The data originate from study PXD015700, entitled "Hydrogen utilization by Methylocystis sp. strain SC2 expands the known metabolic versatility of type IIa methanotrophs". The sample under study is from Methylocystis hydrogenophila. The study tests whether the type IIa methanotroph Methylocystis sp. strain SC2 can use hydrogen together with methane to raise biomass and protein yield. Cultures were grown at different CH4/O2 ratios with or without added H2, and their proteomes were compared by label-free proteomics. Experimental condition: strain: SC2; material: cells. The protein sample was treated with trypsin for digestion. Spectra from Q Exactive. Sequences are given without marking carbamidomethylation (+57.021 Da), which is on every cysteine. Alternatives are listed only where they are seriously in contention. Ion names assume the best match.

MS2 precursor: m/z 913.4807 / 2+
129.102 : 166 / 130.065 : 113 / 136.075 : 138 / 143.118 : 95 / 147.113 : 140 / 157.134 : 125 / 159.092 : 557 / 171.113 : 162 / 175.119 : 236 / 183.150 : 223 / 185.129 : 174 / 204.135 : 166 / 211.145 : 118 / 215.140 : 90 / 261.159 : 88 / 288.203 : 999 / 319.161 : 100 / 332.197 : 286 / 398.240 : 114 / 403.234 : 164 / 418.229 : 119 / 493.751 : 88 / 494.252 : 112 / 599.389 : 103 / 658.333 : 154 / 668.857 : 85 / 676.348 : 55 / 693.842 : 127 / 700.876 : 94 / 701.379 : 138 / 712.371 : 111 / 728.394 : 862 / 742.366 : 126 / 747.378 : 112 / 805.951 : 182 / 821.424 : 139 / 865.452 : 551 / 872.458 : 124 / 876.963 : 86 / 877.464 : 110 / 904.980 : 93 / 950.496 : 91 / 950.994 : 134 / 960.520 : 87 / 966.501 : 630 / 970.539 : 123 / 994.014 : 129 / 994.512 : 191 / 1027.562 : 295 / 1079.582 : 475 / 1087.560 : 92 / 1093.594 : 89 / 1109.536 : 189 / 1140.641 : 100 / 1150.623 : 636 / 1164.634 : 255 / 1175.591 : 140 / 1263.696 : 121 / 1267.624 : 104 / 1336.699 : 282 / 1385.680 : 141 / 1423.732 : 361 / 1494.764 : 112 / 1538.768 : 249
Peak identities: 175.119 y1 | 288.203 y2 | 728.394 y6 | 865.452 y7 | 966.501 y8 | 1079.582 y9 | 1150.623 y10 | 1336.699 y11 | 668.857 y11++ | 1494.764 y13 | 821.424 y14++ | 185.129 b2 | 332.197 b3 | 403.234 b4 | 676.348 b6 | 747.378 b7 | 1423.732 b13 | 712.371 b13++ | 1538.768 b14 | 658.333 b6-H2O | 157.134 a2 | 215.140 int(LT) | 261.159 int(LF) | 159.092 Imm-W
Peptide call: ALFASWALTHPEVDLR - high, 99%
PTMs: none; Calculated mass: 1824.9523 Da; Explained intensity: 59%; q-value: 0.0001; Protein match: Oxygen sensor histidine kinase NreB (F7D13_08050, A0ABX6EHE2); Position in protein: 333-348; Measured neutral mass: 1824.947 Da